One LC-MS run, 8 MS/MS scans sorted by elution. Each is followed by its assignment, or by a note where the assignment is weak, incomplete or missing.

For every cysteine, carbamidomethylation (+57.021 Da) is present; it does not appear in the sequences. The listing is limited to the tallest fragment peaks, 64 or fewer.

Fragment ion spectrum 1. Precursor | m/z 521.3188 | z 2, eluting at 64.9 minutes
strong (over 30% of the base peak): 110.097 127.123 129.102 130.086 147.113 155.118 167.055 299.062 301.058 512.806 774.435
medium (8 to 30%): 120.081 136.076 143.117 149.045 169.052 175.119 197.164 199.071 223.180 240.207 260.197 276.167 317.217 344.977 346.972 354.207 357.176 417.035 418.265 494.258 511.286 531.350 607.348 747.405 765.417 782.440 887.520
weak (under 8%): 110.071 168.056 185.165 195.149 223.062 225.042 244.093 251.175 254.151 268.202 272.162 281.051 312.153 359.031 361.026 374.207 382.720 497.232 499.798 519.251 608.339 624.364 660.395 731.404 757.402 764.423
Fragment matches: 127.12 (a1+), 129.10 (y1-H2O+), 130.09 (y1-NH3+), 147.11 (y1+), 155.12 (b1+), 240.21 (a2+), 244.09 (internal NE), 251.18 (b2-NH3+), 254.15 (internal LTG-H2O), 260.20 (y2+), 268.20 (b2+), 272.16 (internal LTG), 317.22 (y3+), 354.21 (b6-H2O++), 357.18 (internal INE), 382.72 (b7-H2O++), 418.27 (y4+), 494.26 (b4-NH3+), 511.29 (b4+), 512.81 (precursor-NH3++), 531.35 (y5+), 607.35 (b5-NH3+), 660.40 (y6+), 757.40 (y7-NH3+), 764.42 (b7-H2O+), 765.42 (b7-NH3+), 774.44 (y7+), 782.44 (b7+), 887.52 (y8+)
First choice: (+26)-KINELTGIK
How sure: highly likely, 90%

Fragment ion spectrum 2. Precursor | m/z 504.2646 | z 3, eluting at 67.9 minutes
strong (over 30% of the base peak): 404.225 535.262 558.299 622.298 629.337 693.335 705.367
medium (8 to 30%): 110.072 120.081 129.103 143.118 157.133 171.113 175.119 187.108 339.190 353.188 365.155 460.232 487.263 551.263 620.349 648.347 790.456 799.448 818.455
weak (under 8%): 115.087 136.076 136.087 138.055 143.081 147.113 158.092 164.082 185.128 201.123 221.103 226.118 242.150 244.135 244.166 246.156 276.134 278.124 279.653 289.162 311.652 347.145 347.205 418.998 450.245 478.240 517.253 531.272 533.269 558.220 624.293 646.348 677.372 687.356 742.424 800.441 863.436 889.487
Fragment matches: 110.07 (H immonium), 115.09 (internal AA-CO), 136.09 (a1+), 143.08 (internal AA), 143.12 (internal LG-CO), 157.13 (internal LA-CO), 158.09 (y1-NH3+), 164.08 (b1+), 171.11 (internal LG), 175.12 (y1+), 185.13 (internal LA), 201.12 (internal SL), 221.10 (b2+), 242.15 (internal GLA), 244.14 (y5-CH4SO++), 246.16 (y2+), 276.13 (y5++), 278.12 (b3+), 279.65 (y6-CH4SO++), 311.65 (y6++), 347.15 (b4-H2O+), 347.21 (y3+), 353.19 (b8++), 365.16 (b4+), 404.23 (y4+), 450.25 (a5+), 460.23 (b5-H2O+), 478.24 (b5+), 487.26 (y5-CH4SO+), 517.25 (b6-H2O+), 535.26 (b6+), 551.26 (y5+), 558.30 (y6-CH4SO+), 620.35 (a7+), 622.30 (y6+), 629.34 (y7-CH4SO+), 648.35 (b7+), 677.37 (a8+), 687.36 (b8-H2O+), 693.34 (y7+), 705.37 (b8+), 742.42 (y8-CH4SO+), 790.46 (a9+), 800.44 (b9-H2O+), 818.46 (b9+), 863.44 (y9+), 889.49 (b10+)
First choice: (+26)-HGGSLGLGLAAM(ox)GTAR
How sure: highly likely, 85%
Next best: none of these - less likely, 15%

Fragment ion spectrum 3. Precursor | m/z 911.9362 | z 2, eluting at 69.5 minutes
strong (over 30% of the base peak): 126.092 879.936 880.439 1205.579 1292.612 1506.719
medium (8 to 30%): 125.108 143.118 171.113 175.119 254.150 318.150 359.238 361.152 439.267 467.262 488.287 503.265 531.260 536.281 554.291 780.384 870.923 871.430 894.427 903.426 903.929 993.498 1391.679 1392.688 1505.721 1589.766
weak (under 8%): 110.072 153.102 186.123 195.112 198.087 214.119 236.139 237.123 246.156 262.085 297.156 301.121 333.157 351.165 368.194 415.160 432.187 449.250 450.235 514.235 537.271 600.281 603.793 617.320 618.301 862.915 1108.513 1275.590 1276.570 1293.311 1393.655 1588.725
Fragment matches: 143.12 (a1+), 171.11 (b1+), 175.12 (y1+), 186.12 (internal NV-CO), 214.12 (internal NV), 246.16 (y2+), 254.15 (b2-CH4SO+), 262.09 (internal M(ox)N), 301.12 (b2-NH3+), 318.15 (b2+), 359.24 (y3+), 361.15 (internal M(ox)NV), 368.19 (b3-CH4SO+), 415.16 (b3-NH3+), 432.19 (b3+), 467.26 (b4-CH4SO+), 488.29 (y4+), 503.27 (a4+), 514.24 (b4-NH3+), 531.26 (b4+), 554.29 (b5-CH4SO+), 600.28 (b5-H2O+), 617.32 (y5+), 618.30 (b5+), 780.38 (y6+), 879.94 (precursor-CH4SO++), 880.44 (precursor-CH4SO++ isotope), 894.43 (y7+), 903.43 (precursor-NH3++), 903.93 (precursor-NH3++ isotope), 993.50 (y8+), 1108.51 (y9+), 1205.58 (y10+), 1275.59 (y11-NH3+), 1292.61 (y11+), 1391.68 (y12+), 1392.69 (y12+ isotope), 1505.72 (y13+), 1506.72 (y13+ isotope)
First choice: (ac)-KM(ox)NVSPDVNYEELAR
How sure: highly likely, 90%

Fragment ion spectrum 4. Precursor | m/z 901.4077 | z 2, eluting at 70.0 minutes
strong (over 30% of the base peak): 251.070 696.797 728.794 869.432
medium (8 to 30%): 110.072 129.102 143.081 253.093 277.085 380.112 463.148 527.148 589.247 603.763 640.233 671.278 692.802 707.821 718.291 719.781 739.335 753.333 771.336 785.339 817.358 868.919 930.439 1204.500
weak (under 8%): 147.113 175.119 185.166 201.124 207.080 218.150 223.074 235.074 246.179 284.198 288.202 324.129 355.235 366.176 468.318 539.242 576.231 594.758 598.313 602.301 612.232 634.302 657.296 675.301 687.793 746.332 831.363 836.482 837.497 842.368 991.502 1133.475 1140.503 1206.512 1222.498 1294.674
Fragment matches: 110.07 (H immonium), 223.07 (a2+), 251.07 (b2+), 324.13 (internal AHD), 366.18 (internal VEH), 380.11 (b3+), 463.15 (b4-CH4SO+), 527.15 (b4+), 576.23 (b5-CH4SO+), 598.31 (y5+), 640.23 (b5+), 671.28 (b11++), 675.30 (b6-CH4SO+), 728.79 (b12++), 785.34 (b13++), 1140.50 (b10-CH4SO+), 1204.50 (b10+)
First choice: SM(diox)EM(ox)LVEHQAHDILT
How sure: highly likely, 90%

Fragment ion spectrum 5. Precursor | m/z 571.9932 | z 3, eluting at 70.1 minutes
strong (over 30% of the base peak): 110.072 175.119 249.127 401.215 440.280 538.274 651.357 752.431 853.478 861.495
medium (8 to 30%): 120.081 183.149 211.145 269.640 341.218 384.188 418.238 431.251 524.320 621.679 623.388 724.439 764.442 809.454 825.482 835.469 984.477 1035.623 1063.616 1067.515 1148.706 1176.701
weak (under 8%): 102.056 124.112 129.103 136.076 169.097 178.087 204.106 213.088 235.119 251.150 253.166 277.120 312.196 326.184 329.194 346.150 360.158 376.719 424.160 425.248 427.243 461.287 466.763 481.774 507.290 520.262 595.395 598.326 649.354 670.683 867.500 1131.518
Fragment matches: -
First choice: not identified

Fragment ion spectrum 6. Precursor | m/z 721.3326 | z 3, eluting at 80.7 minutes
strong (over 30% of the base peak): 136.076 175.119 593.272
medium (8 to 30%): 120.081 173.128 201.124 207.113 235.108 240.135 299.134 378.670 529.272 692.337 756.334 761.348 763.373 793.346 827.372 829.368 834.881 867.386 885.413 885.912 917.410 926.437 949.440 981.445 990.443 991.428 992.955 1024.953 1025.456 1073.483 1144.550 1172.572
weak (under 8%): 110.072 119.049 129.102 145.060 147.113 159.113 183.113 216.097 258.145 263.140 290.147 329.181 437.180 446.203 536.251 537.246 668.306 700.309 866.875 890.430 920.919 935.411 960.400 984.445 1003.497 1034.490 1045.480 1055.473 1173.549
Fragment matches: -
First choice: no confident match

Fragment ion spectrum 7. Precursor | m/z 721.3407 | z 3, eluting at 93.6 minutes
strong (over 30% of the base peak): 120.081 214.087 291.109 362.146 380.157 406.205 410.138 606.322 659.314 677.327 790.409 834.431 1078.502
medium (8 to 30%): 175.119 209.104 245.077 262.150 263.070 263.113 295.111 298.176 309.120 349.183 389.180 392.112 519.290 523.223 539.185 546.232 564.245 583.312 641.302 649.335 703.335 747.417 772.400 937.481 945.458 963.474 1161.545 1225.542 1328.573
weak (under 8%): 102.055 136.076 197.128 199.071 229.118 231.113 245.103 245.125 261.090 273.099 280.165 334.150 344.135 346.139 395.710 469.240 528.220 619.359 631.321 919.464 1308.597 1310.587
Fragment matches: 102.06 (E immonium), 120.08 (F immonium), 175.12 (y1+), 209.10 (internal HA), 229.12 (internal ID), 245.08 (internal DE), 245.13 (y2-NH3+), 262.15 (y2+), 263.07 (internal M(ox)D), 280.17 (internal PSI-H2O), 291.11 (b2-H2O+), 295.11 (internal FM(ox)), 298.18 (internal PSI), 309.12 (b2+), 349.18 (y3+), 362.15 (b3-H2O+), 380.16 (b3+), 389.18 (y4-NH3+), 392.11 (internal M(ox)DE), 395.71 (b7++), 406.21 (y4+), 410.14 (internal FM(ox)D), 469.24 (b8++), 519.29 (y5+), 523.22 (internal IFM(ox)D), 546.23 (b5-H2O+), 564.25 (b5+), 606.32 (y6+), 649.34 (a6+), 659.31 (b6-H2O+), 677.33 (b6+), 703.34 (y7-H2O+), 772.40 (b7-H2O+), 790.41 (b7+), 834.43 (y8+), 919.46 (b8-H2O+), 937.48 (b8+), 945.46 (y9-H2O+), 963.47 (y9+), 1078.50 (y10+), 1161.55 (y11-CH4SO+), 1225.54 (y11+), 1310.59 (b11-H2O+), 1328.57 (b11+)
First choice: (ac)-EHAPSIIFM(ox)DEIDSIGSSR
How sure: highly likely, 90%

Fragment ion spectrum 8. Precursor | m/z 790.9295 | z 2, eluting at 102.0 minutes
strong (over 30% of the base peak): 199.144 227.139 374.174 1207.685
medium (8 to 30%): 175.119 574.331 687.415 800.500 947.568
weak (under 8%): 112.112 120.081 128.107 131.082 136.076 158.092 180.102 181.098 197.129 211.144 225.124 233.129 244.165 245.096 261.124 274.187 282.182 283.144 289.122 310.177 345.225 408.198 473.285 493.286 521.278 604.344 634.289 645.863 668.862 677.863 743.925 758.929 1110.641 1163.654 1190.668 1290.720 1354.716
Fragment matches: 120.08 (F immonium), 136.08 (Y immonium), 158.09 (y1-NH3+), 175.12 (y1+), 199.14 (a2+), 227.14 (b2+), 245.10 (internal M(ox)P), 261.12 (internal LM(ox)), 274.19 (y2+), 310.18 (b3-CH4SO+), 345.23 (y3+), 374.17 (b3+), 473.29 (y4+), 521.28 (internal PYFL), 574.33 (y5+), 604.34 (y10++), 634.29 (b5+), 645.86 (y11-CH4SO++), 668.86 (y11-H2O++), 677.86 (y11++), 687.42 (y6+), 758.93 (precursor-CH4SO++), 800.50 (y7+), 947.57 (y8+), 1110.64 (y9+), 1190.67 (y10-NH3+), 1207.69 (y10+), 1290.72 (y11-CH4SO+), 1354.72 (y11+)
First choice: (+26)-SLM(ox)PYFLLTQAVR
How sure: highly likely, 85%
Next best: none of these - less likely, 15%

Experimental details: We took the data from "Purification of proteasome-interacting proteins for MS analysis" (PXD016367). Derived from Homo sapiens. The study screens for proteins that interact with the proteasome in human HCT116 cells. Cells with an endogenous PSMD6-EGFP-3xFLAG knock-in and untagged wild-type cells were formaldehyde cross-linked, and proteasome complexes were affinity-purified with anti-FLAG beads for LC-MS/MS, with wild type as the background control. Experimental condition: strain: HCT116; material: cells; genotype: PSMD6-EGFP-3xFLAG knock-in (homozygous); treatment: formaldehyde cross-linking 0.2%; extract: anti-FLAG pull-down, FLAG peptide elution. The enzyme used for digestion was trypsin. Run on Q Exactive, fragmented with HCD.